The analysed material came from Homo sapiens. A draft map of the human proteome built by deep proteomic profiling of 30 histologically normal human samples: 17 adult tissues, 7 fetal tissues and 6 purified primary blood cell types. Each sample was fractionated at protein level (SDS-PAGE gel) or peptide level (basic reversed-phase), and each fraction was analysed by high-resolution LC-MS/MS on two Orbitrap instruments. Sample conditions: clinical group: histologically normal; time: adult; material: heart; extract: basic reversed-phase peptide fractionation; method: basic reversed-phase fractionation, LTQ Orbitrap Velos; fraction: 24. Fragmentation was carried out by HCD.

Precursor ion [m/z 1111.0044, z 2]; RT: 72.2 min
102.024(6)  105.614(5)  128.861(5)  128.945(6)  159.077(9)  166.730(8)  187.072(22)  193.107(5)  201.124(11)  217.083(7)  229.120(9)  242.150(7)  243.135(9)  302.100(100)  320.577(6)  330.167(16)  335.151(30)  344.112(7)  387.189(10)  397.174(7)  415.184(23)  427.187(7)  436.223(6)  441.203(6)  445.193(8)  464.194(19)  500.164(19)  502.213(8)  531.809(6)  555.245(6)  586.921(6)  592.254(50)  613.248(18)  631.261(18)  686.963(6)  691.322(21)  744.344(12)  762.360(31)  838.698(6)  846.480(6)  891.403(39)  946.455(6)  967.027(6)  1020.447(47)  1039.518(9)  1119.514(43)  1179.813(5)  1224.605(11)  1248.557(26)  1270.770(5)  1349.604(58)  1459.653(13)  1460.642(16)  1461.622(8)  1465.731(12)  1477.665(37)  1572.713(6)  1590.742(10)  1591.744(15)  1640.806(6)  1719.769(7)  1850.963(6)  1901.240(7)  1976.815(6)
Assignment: DADLSQ(deam)LQTEVEEAVQEC(cam)R
Confidence in the match: 0.99
Lower-ranked matches: n/a
Molecular formula: C89H145N25O39S | Monoisotopic mass: 2219.9852 Da | Mass error: +4.1 ppm | Cleavages seen: 16 of 18 | Species: Homo sapiens | Stretches of unproven order: D1-A2, C18-R19
Annotation: 159.077 is a2, 187.072 is b2, 201.124 is internal LS, 217.083 is internal SQ(deam), 229.120 is internal DL, 242.150 is internal LQ, 243.135 is internal Q(deam)L, 302.100 is b3, 330.167 is internal LSQ(deam), 335.151 is y2, 387.189 is a4, 397.174 is b4-H2O, 415.184 is b4, 445.193 is internal DLSQ(deam), 464.194 is y3, 502.213 is b5, 592.254 is y4, 613.248 is b6-H2O, 631.261 is b6, 691.322 is y5, 744.344 is b7, 762.360 is y6, 891.403 is y7, 1020.447 is y8, 1119.514 is y9, 1248.557 is y10, 1349.604 is y11, 1459.653 is b13, 1460.642 is y12-NH3, 1477.665 is y12, 1590.742 is y13, 1591.744 is y13 iso1